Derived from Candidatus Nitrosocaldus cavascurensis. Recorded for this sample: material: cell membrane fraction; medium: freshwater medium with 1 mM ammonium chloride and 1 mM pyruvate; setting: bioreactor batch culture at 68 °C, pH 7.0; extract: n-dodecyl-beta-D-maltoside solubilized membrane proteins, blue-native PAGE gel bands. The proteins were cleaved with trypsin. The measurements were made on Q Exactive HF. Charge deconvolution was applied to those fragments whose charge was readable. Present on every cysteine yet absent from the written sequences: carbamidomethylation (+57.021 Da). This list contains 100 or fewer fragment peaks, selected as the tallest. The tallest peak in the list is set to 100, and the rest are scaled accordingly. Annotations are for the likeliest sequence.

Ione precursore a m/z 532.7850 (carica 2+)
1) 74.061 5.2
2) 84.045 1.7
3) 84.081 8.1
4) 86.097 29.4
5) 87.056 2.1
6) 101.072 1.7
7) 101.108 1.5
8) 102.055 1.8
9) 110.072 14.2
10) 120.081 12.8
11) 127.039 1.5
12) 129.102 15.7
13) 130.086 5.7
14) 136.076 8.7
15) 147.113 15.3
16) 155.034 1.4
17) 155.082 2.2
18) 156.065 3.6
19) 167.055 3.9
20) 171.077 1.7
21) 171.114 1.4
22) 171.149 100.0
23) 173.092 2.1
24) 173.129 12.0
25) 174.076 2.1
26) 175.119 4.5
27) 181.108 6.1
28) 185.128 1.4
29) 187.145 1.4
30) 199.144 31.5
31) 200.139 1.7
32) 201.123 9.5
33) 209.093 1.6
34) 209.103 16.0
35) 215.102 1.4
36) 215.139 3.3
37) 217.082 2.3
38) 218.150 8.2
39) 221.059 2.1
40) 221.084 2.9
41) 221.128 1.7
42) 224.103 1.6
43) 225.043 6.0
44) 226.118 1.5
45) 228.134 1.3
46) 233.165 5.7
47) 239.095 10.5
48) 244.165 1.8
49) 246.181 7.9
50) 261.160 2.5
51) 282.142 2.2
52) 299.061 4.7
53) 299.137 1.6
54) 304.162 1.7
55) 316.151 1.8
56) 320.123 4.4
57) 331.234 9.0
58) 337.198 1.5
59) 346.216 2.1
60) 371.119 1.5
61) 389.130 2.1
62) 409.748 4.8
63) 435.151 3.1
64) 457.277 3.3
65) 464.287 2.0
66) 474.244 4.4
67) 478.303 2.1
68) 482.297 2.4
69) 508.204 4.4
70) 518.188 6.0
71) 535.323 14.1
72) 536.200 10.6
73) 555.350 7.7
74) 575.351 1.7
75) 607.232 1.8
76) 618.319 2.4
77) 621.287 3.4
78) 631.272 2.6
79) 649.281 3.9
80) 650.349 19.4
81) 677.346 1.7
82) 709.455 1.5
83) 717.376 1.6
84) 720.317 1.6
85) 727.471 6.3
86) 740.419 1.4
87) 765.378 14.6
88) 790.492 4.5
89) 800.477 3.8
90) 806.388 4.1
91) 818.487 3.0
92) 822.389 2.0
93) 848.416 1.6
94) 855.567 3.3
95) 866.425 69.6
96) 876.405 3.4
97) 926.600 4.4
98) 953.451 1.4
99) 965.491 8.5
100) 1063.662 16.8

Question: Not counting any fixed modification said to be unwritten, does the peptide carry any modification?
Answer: Nope.

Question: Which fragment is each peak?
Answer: 147.113 [y1] | 218.150 [y2] | 331.234 [y3] | 478.303 [y4] | 535.323 [y5] | 650.349 [y6] | 765.378 [y7] | 866.425 [y8] | 965.491 [y9] | 199.144 [b2] | 129.102 [y1-H2O] | 130.086 [y1-NH3] | 200.139 [y2-H2O] | 201.123 [y2-NH3] | 848.416 [y8-H2O] | 474.244 [y9-H2O++] | 171.149 [a2] | 185.128 [int IA] | 217.082 [int TD] | 233.165 [int FI-CO] | 261.160 [int FI] | 316.151 [int VTD] | 320.123 [int DGF] | 389.130 [int TDDG] | 435.151 [int DDGF] | 74.061 [imm(T)] | 84.081 [imm(K-NH3)] | 86.097 [imm(L/I)] | 101.108 [imm(K)] | 120.081 [imm(F)]

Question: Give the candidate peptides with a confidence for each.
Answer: VVTDDGFIAK (99%)

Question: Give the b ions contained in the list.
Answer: b2.

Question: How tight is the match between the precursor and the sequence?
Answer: A theoretical m/z of 532.7848 puts the error at +0.4 ppm.

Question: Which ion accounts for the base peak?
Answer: For m/z 171.149, the assignment is a2: the first 2 residues (VV), charge 1+, minus CO.